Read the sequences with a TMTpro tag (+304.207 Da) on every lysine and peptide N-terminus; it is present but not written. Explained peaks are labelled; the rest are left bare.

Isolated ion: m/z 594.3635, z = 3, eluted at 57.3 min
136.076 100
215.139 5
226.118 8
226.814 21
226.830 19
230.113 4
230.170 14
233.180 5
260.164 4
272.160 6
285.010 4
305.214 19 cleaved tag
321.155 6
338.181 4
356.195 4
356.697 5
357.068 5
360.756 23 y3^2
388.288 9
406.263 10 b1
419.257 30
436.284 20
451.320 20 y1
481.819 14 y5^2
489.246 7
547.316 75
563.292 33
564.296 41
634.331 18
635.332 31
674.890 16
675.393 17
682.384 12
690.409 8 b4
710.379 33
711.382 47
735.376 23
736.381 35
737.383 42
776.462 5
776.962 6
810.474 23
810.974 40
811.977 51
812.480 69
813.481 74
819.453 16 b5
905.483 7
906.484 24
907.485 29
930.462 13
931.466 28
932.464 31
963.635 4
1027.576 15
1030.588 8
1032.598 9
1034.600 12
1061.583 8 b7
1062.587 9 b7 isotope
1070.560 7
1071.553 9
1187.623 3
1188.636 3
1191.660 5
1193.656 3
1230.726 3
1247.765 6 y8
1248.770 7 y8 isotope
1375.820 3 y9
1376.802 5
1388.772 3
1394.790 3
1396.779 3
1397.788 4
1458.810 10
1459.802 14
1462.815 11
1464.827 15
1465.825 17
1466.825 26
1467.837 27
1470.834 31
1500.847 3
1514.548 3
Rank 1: TQGVELEIRK
Conf.: 0.90
Not ruled out: none
Molecular formula: C66[13C]14H139N17[15N]4O23
Calculated mass: 1780.0704 Da
Precursor mass error: -1.0 ppm
Intensity explained: 9%
Cleavages seen: 6 of 9
Precursor neutral mass: 1780.069 Da
Order taken from the database: G3-V4, L6-E7, I8-R9
Apparently also in the isolation window: NQYYGITAGPAYR (3+), giving y2 at 338.18 | b2 at 547.32 | y5 at 563.29 | y6 at 634.33 | b3 at 710.38 | y7 at 735.38 | y9 at 905.48 | b5 at 930.46

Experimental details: The peptides result from digestion with trypsin. Instrument used: Orbitrap Fusion Lumos.